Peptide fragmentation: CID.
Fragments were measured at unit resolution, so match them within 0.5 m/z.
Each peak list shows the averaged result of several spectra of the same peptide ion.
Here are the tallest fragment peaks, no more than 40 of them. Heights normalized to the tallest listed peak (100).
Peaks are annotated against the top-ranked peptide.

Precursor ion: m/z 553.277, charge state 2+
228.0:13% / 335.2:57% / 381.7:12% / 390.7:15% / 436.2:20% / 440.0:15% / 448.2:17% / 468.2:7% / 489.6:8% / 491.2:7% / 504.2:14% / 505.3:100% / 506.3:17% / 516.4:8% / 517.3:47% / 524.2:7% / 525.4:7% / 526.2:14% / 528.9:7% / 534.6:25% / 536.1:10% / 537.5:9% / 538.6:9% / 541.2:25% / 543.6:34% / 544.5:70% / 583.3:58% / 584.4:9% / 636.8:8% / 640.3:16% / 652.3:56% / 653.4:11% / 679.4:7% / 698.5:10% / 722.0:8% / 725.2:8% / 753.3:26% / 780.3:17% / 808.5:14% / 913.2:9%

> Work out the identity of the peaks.
y2 +C(+57.02)R 335.2
y3 +I 448.2
y4 +G 505.3
y5 +F 652.3
y6 +Q 780.3
y6++ 390.7
b4-H2O 436.2
b5-H2O 583.3
b6-H2O 640.3
b7-H2O 753.3
p-H2O++ 544.5
y4 M+1 506.3
b5-H2O M+1 584.4
y5 M+1 653.4

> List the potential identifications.
  EPVQFGIC(+57.02)R (confident, 99%)

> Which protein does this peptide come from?
Adenylyltransferase and sulfurtransferase uba4 (uba4, Q09810), residues 324 to 332.

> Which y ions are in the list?
y2, y3, y4, y5 and y6.

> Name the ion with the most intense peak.
The peak at m/z 505.3 is y4: the last 4 residues (GICR), charge 1+.

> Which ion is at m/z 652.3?
That's y5 at m/z 652.3, in other words the last 5 residues (FGICR), charge 1+.